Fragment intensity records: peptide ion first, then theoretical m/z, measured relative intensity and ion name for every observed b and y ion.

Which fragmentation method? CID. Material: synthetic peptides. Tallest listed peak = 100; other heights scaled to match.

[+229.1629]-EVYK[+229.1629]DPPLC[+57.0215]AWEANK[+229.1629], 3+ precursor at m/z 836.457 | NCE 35
359.213   1 (b1);
458.281   1 (b2);
490.319   4 (y2);
547.318   100 (b5^2+);
561.356   4 (y3);
690.398   3 (y4);
700.913   2 (b8^2+);
707.871   8 (y10^2+);
780.928   3 (b9^2+);
816.447   3 (b10^2+);
876.478   3 (y5);
909.487   2 (b11^2+);
947.515   2 (y6);
974.008   5 (b12^2+);
1009.526   2 (b13^2+);
1025.545   1 (y13^2+);
1066.548   1 (b14^2+);
1075.079   2 (y14^2+);
1093.629   8 (b5);
1107.545   2 (y7);
1414.735   26 (y10)

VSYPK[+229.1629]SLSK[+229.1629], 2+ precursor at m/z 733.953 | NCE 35
332.216   1 (y4^2+);
376.276   11 (y1);
463.308   12 (y2);
510.845   2 (y5^2+);
546.319   1 (b8^2+);
559.371   100 (y6^2+);
576.392   9 (y3);
640.903   49 (y7^2+);
663.424   16 (y4);
684.419   26 (y8^2+);
804.482   7 (b5);
891.514   4 (b6);
1004.598   6 (b7);
1020.682   4 (y5);
1091.630   7 (b8);
1117.734   10 (y6)

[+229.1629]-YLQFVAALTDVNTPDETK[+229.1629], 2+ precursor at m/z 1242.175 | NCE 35
376.276   7 (y1);
393.234   12 (b1);
477.323   14 (y2);
506.318   17 (b2);
606.366   57 (y3);
634.376   51 (b3);
721.393   4 (y4);
781.445   65 (b4);
818.446   76 (y5);
880.513   92 (b5);
919.493   27 (y6);
951.550   83 (b6);
989.520   1 (y16^2+);
1022.587   100 (b7);
1033.536   49 (y7);
1132.605   73 (y8);
1135.671   75 (b8);
1247.632   6 (y9);
1348.679   68 (y10);
1351.746   60 (b10);
1450.814   28 (b11);
1461.763   49 (y11);
1532.801   44 (y12);
1564.857   18 (b12);
1603.838   57 (y13);
1665.905   19 (b13);
1702.906   18 (y14);
1849.974   11 (y15);
1877.985   12 (b15);
1978.033   4 (y16)